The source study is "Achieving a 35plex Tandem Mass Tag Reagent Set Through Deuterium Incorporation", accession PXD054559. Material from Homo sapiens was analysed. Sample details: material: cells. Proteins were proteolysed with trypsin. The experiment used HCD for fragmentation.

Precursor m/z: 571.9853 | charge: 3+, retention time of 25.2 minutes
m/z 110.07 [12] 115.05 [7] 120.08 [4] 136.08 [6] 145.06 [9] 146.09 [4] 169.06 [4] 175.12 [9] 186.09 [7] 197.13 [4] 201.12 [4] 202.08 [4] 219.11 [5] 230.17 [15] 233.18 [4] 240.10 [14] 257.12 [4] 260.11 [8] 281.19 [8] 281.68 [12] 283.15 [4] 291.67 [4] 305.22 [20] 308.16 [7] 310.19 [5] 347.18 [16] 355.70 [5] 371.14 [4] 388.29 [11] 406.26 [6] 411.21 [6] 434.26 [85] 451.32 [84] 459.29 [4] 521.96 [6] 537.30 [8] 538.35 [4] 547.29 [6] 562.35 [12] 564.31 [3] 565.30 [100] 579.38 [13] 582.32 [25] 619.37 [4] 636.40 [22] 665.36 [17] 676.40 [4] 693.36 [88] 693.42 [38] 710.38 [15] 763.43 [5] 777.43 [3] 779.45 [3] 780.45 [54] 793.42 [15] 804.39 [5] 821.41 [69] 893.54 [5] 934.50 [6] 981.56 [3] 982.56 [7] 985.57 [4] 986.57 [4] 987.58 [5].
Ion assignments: {"451.32": "y1", "579.38": "y2", "636.40": "y3", "693.42": "y4", "780.45": "y5", "893.54": "y6", "434.26": "b1", "565.30": "b2", "693.36": "b3", "821.41": "b4", "934.50": "b5", "562.35": "y2-NH3", "281.68": "y2-NH3 2+", "619.37": "y3-NH3", "310.19": "y3-NH3 2+", "676.40": "y4-NH3", "763.43": "y5-NH3", "547.29": "b2-H2O", "804.39": "b4-NH3", "406.26": "a1", "537.30": "a2", "665.36": "a3", "793.42": "a4", "115.05": "int(GG)", "145.06": "int(SG)", "186.09": "int(GQ)", "201.12": "int(LS)", "202.08": "int(SGG)", "257.12": "int(QQ)", "260.11": "int(MQ)", "305.22": "tag ion"}
Leading candidate: [+304.2071]-EMQQLSGGQK[+304.2071] (confidence 99%)
Modified residues: a TMTpro tag on the N-terminus and a TMTpro tag on K10
Formula: C60[13C]14H126N16[15N]4O23S
Precursor mass error: -2.1 ppm
Share of listed intensity explained: 76%
Taxon: Homo sapiens
Neutral mass: 1712.934 Da